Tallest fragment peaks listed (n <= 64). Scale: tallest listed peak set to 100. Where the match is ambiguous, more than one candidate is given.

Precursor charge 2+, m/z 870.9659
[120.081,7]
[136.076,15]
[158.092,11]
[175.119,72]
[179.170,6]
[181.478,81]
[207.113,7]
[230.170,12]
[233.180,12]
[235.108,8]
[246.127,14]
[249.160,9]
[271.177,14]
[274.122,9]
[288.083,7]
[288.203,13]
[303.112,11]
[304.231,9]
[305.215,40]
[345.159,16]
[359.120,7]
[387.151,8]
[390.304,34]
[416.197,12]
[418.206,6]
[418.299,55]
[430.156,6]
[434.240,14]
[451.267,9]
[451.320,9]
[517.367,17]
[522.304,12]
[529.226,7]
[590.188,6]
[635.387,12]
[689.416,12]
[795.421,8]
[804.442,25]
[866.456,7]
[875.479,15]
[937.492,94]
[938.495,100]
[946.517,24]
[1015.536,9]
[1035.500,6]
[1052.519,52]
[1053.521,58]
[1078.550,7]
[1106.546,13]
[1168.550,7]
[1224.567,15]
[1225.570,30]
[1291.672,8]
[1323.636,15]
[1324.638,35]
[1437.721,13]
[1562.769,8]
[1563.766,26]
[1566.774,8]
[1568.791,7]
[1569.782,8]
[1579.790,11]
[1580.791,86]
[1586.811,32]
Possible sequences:
1) (+304.21)-LVGDDAAC(+57.02)IAYIR 99%
Monoisotopic mass: 1739.9201 Da; Precursor mass error: -1.6 ppm; Matched intensity: 65%; Backbone bonds with an ion: 11 of 12; Peptide ends: one end was not made by the enzyme
Ion assignments:
m/z 175.119: y1
m/z 288.203: y2
m/z 451.267: y3
m/z 522.304: y4
m/z 635.387: y5
m/z 795.421: y6
m/z 866.456: y7
m/z 937.492: y8
m/z 1052.519: y9
m/z 1224.567: y11
m/z 1323.636: y12
m/z 418.299: b1
m/z 517.367: b2
m/z 689.416: b4
m/z 804.442: b5
m/z 875.479: b6
m/z 946.517: b7
m/z 1106.546: b8
m/z 158.092: y1-NH3
m/z 271.177: y2-NH3
m/z 434.240: y3-NH3
m/z 1035.500: y9-NH3
m/z 390.304: a1
m/z 1078.550: a8
m/z 207.113: int. AY-CO
m/z 235.108: int. AY
m/z 246.127: int. C(+57.02)I-CO
m/z 274.122: int. C(+57.02)I
m/z 288.083: int. GDD
m/z 303.112: int. AAC(+57.02)
m/z 345.159: int. AC(+57.02)I
m/z 359.120: int. GDDA
m/z 387.151: int. VGDD
m/z 416.197: int. AAC(+57.02)I
m/z 136.076: imm(Y)
m/z 305.215: tag ion
m/z 938.495: y8 iso1
m/z 1053.521: y9 iso1

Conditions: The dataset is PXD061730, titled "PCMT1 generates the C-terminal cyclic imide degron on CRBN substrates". Organisms in this study: Homo sapiens and Mus musculus. Recorded for this sample: run type: fraction series; material: hippocampus; tmt channels: wild type and Crbn knockout mice (4 each); fraction: 7. Proteolytic enzyme: trypsin. Instrument = Orbitrap Eclipse; fragmentation = HCD.